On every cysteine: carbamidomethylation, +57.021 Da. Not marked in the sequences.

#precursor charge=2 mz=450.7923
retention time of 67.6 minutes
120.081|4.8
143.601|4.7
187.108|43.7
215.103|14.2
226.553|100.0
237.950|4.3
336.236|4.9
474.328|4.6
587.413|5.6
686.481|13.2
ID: DVVILTIK [90%]
PTMs: none
Theoretical neutral mass: 899.5692 Da
Order taken from the database: D1-V2, L5-K8
What each peak is: 187.11 is a_2, 215.10 is b_2, 474.33 is y_4, 587.41 is y_5, 686.48 is y_6

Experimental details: Taxonomy: Fervidobacterium pennivorans DSM 9078. The sample: strain: DSM 9078; genome: CP003260. The peptides result from digestion with trypsin. Analysis was carried out on Orbitrap Exploris 480.